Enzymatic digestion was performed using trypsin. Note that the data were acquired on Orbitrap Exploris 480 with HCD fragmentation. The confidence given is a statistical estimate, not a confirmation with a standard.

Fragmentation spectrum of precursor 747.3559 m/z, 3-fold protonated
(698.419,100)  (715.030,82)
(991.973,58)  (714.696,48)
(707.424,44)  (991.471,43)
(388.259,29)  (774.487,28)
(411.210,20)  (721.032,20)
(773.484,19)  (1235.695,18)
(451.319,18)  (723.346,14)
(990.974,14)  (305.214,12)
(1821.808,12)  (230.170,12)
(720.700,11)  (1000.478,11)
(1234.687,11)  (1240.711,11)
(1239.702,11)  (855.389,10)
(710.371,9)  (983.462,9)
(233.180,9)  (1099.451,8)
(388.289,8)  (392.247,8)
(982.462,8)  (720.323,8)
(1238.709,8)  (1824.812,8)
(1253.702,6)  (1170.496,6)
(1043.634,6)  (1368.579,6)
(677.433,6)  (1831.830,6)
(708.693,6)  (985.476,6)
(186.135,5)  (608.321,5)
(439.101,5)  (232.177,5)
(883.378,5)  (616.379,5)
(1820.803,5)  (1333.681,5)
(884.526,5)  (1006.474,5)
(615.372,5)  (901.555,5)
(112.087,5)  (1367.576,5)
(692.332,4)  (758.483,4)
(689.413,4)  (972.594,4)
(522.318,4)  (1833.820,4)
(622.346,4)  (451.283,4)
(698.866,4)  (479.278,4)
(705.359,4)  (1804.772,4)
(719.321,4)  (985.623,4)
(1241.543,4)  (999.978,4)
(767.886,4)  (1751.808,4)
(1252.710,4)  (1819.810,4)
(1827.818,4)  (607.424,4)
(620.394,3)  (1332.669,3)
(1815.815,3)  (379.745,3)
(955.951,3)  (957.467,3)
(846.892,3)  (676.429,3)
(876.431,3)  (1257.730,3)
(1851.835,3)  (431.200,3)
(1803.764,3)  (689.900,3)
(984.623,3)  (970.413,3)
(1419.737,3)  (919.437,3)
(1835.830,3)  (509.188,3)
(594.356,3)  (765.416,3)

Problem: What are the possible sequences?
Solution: (tmtpro)-SSEDC(cam)SEAAGS(ph)PARK(tmtpro), 99%

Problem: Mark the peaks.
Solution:
mz,ion
451.32,y1
607.42,y2
388.26,y4 2+
392.25,b1
479.28,b2
608.32,b3
723.35,b4
883.38,b5
970.41,b6
1099.45,b7
1170.50,b8
758.48,y4-NH3
379.75,y4-NH3 2+
901.56,y6-H3PO4
972.59,y7-H3PO4
1043.63,y8-H3PO4
522.32,y8-H3PO4 2+
1419.74,y11-H3PO4
710.37,y11-H3PO4 2+
767.89,y12-H3PO4 2+
1367.58,b11-H3PO4
451.28,a2
855.39,a5
714.70,prec-H3PO4 3+
112.09,imm R-NH3
305.21,cleaved tag
715.03,prec-H3PO4 3+ isotope
1368.58,b11-H3PO4 isotope

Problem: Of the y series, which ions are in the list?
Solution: y1, y2 and y4.

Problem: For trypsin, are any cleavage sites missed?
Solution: Yes, 1; the enzyme did not cut after R14.

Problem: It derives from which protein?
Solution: RNA demethylase ALKBH5 (ALKBH5, Q6P6C2), residues 374 to 388.

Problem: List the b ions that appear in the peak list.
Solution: b1, b2, b3, b4, b5, b6, b7 and b8.